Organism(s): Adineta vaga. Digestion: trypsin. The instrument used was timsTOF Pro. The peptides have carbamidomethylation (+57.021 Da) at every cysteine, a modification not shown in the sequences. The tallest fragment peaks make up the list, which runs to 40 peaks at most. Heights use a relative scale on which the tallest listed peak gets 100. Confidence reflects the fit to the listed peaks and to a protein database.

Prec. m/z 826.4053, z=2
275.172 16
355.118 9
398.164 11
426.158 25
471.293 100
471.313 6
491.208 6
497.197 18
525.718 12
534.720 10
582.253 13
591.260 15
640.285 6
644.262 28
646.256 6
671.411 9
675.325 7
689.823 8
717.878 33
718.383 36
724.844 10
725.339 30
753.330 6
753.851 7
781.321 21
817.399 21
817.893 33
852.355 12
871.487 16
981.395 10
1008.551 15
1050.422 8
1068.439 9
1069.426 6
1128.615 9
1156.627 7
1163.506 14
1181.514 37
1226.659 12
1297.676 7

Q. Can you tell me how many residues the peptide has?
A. It has 16 residues.

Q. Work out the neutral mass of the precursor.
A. The value is 1650.796 Da, the product of (m/z − 1.00728) and 2.

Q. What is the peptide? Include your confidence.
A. CGHAAFHAESIPVAGK
Est. probability: 99%

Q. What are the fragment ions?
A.
- 275.172: y3
- 471.293: y5
- 671.411: y7
- 871.487: y9
- 1008.551: y10
- 1226.659: y12
- 1297.676: y13
- 717.878: y14++
- 355.118: b3
- 426.158: b4
- 497.197: b5
- 644.262: b6
- 781.321: b7
- 852.355: b8
- 981.395: b9
- 491.208: b9++
- 1068.439: b10
- 534.720: b10++
- 1181.514: b11
- 591.260: b11++
- 724.844: b14++
- 1050.422: b10-H2O
- 525.718: b10-H2O++
- 1163.506: b11-H2O
- 582.253: b11-H2O++
- 398.164: a4
- 753.330: a7
- 817.399: p-H2O++
- 817.893: p-NH3++
- 718.383: y14++ isotope